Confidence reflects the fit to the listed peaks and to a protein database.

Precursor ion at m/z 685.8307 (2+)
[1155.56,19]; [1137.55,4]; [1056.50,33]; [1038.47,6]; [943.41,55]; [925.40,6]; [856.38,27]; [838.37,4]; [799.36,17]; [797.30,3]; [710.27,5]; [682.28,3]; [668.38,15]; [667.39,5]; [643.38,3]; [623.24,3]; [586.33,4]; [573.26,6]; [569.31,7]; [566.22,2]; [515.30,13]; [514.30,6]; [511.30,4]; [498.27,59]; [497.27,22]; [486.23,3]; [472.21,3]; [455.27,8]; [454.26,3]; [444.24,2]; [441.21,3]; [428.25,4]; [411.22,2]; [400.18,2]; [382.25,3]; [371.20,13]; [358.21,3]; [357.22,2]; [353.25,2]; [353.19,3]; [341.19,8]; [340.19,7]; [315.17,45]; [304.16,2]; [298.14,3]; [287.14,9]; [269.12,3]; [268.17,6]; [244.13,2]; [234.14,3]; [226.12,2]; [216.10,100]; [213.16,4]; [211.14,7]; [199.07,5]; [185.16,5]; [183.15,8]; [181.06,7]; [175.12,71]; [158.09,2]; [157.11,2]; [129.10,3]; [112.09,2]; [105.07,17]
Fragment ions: y1-H2O (129.10); VL-CO internal (185.16); b2-NH3 (199.07); VL internal (213.16); b2 (216.10); y2 (234.14); b3-NH3 (298.14); b3 (315.17); y3-H2O (353.19); y3 (371.20); y7^2+ (400.18); b4-NH3 (411.22); b4 (428.25); y9^2+ (472.21); y4 (486.23); b5-H2O (497.27); PESDH internal (566.22); y5 (573.26); y7 (799.36); y8-H2O (838.37); y8 (856.38); y9-H2O (925.40); y9 (943.41); y10 (1056.50); y11-H2O (1137.55); y11 (1155.56)
Likeliest peptide: SQVLSGPESDHSK [0.99]
Mods: none
Formula: C56H91N17O23
Theoretical neutral mass: 1369.6474 Da
Precursor error: -0.4 ppm
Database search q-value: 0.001
Taxon: Mus musculus
Neutral mass: 1369.647 Da

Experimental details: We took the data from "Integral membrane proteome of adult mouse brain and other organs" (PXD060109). This sample is of Mus musculus origin. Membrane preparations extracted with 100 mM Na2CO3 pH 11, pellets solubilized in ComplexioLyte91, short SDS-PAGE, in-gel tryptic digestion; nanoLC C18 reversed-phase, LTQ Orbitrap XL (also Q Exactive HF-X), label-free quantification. Conditions of this sample: genotype: wild type; material: kidney; extract: integral membrane fraction (carbonate-extracted); time: adult. Proteolytic enzyme: trypsin.